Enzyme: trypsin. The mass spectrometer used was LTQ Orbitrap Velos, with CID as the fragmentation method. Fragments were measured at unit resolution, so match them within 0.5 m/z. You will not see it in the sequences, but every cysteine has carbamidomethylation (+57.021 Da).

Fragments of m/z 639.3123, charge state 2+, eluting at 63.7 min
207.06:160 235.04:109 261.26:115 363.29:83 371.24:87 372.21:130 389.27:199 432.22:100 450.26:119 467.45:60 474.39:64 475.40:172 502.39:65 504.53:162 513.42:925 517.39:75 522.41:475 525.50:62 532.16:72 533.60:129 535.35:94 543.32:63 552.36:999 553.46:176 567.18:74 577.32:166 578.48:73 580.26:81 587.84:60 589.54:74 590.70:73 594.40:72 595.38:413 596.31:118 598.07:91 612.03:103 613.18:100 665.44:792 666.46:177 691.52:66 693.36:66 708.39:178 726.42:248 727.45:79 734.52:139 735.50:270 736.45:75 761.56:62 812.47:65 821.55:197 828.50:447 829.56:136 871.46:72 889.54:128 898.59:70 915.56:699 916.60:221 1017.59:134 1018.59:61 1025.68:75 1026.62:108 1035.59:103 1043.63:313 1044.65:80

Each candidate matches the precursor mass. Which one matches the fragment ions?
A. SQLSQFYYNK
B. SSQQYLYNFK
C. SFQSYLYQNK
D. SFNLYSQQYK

Option C. Series b and y, matched ions: 7 for A, 3 for B, 16 for C and 4 for D.

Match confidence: 0.99
Fragment annotation:
* 207.06 = a2
* 235.04 = b2
* 261.26 = y2
* 363.29 = b3
* 371.24 = y3-H2O
* 372.21 = y3-NH3
* 389.27 = y3
* 432.22 = b4-H2O
* 450.26 = b4
* 513.42 = y8-H2O^2
* 522.41 = y8^2
* 535.35 = y4-NH3
* 552.36 = y4
* 553.46 = y4 13C
* 665.44 = y5
* 666.46 = y5 13C
* 708.39 = b6-H2O
* 726.42 = b6
* 727.45 = b6 13C
* 828.50 = y6
* 829.56 = y6 13C
* 871.46 = b7-H2O
* 889.54 = b7
* 898.59 = y7-NH3
* 915.56 = y7
* 916.60 = y7 13C
* 1017.59 = b8
* 1018.59 = b8 13C
* 1025.68 = y8-H2O
* 1043.63 = y8
* 1044.65 = y8 13C